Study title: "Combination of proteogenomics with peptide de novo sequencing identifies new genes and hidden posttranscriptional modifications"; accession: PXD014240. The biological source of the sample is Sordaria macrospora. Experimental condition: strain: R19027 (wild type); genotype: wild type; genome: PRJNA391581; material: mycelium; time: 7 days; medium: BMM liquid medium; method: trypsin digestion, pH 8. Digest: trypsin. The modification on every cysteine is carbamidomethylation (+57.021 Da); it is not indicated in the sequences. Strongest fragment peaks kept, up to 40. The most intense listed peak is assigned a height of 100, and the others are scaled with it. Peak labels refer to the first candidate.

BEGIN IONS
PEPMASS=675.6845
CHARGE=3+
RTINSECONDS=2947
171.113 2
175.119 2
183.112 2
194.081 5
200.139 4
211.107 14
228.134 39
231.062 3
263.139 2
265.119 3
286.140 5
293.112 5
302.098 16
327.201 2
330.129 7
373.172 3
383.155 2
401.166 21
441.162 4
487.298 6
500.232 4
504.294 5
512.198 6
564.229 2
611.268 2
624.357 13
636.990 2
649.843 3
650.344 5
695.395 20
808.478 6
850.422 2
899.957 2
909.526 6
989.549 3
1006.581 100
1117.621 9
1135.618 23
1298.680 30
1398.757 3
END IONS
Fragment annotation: y1 = 175.119; y4 = 487.298; y5 = 624.357; y6 = 695.395; y7 = 808.478; y8 = 909.526; y9 = 1006.581; y10 = 1135.618; y11 = 1298.680; y11++ = 649.843; b2 = 228.134; b3 = 327.201; y9-NH3 = 989.549; b2-NH3 = 211.107; b6-NH3 = 611.268; a2 = 200.139; internal-AV = 171.113; internal-DD = 231.062; internal-VY = 263.139; internal-YE-CO = 265.119; internal-DAV = 286.140; internal-YE = 293.112; internal-DDA = 302.098; internal-VDD = 330.129; internal-VDDA = 401.166
Potential peptides:
- VQVDDAVYEPTIAHAQLR - 0.99
Formula: C89H141N25O29; Calculated mass: 2024.0327 Da; Intensity explained: 85%; Cleavages seen: 11 of 17; Precursor neutral mass: 2024.032 Da